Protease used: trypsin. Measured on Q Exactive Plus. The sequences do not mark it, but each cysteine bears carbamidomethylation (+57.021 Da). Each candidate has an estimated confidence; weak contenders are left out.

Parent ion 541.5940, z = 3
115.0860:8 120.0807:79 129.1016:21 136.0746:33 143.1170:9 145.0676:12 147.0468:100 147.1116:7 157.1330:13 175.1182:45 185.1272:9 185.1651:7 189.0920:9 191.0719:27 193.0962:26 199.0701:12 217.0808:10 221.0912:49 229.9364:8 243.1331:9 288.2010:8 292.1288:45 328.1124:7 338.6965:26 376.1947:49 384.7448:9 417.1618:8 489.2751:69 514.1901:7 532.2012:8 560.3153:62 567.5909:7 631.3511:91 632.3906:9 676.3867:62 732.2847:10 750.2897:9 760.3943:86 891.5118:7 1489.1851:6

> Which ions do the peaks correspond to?
175.1182 is y1 +R, 376.1947 is y3 +NS, 489.2751 is y4 +I, 560.3153 is y5 +A, 631.3511 is y6 +A, 760.3943 is y7 +E, 750.2897 is b7, 532.2012 is b5-H2O, 732.2847 is b7-H2O, 157.1330 is internal AI-CO, 185.1272 is internal AI, 199.0701 is internal SE-H2O, 217.0808 is internal SE, 243.1331 is internal IE, 292.1288 is internal GFS, 417.1618 is internal SEEA, 120.0807 is Imm-F

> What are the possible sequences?
EGFSEEAIEAAINSR (confidence 99%)